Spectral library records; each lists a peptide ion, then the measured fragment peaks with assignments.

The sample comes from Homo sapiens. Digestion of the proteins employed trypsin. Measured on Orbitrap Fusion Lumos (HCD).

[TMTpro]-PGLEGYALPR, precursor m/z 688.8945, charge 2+
```
[120.080,72]
[136.075,303] imm(Y)
[158.092,120] y1-NH3
[175.119,628] y1
[178.324,80]
[230.170,280]
[232.177,64]
[233.180,104]
[255.145,262] y2-NH3
[272.171,199] y2
[305.214,280] whole tag
[323.225,65]
[348.256,78]
[418.298,91]
[451.320,176]
[459.289,72] b2
[465.245,155]
[512.281,106]
[516.292,147]
[554.256,111]
[572.373,87] b3
[591.342,110]
[612.312,212]
[676.376,324] y6
[697.402,81]
[701.414,90] b4
[717.420,81]
[725.396,352]
[758.435,150] b5
[766.408,81]
[816.452,114]
[824.464,322]
[893.500,69] a6
[913.475,178]
[921.500,89] b6
[922.501,137]
[976.526,109]
[987.527,83]
[992.535,132] b7
[993.538,214]
[1072.574,68]
[1073.501,69]
[1073.578,239]
[1106.620,111]
[1145.613,109]
[1148.547,105]
[1148.625,119]
[1198.626,80]
[1199.545,65]
[1199.622,161]
[1200.549,83]
[1203.565,70]
[1205.568,93]
[1205.644,64]
[1215.571,160]
[1215.651,480]
[1216.571,572]
[1216.650,999]
[1217.571,574]
[1220.584,485]
[1220.662,417]
[1221.588,503]
[1221.666,497]
[1222.591,671]
```
ID confidence: 0.99

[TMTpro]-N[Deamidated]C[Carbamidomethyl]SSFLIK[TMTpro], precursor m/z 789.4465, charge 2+
```
[120.080,82] imm(F)
[136.075,118]
[173.149,64]
[175.119,197]
[178.322,171]
[226.118,142]
[230.170,508]
[232.176,92]
[233.180,202]
[270.108,63]
[304.230,89]
[305.214,677] whole tag
[323.224,218]
[338.182,95]
[339.202,84]
[348.256,86]
[386.214,73]
[388.287,115]
[390.303,360]
[405.176,66]
[406.262,55]
[418.298,618]
[420.241,999] b1
[451.266,78]
[451.319,826] y1
[534.696,61]
[564.404,236] y2
[580.271,105] b2
[598.387,114]
[630.377,66]
[631.380,92]
[667.302,76] b3
[677.487,133] y3
[719.389,75]
[727.428,67]
[728.432,68]
[754.334,160] b4
[825.559,66]
[873.409,119] a5
[874.411,130] a5 isotope
[883.392,70] b5-H2O
[884.393,85]
[901.402,235] b5
[902.405,240] b5 isotope
[948.516,93]
[949.519,111]
[986.489,71] a6
[987.493,94]
[1014.486,261] b6
[1015.488,407]
[1127.571,135] b7
[1128.573,248]
[1158.647,68] y7
[1159.650,220]
[1160.594,199]
[1161.597,347]
[1274.679,118]
[1349.723,75]
[1416.759,105]
[1417.752,312]
[1420.759,117]
[1421.759,281]
[1422.763,322]
[1423.768,390]
```
ID confidence: 0.99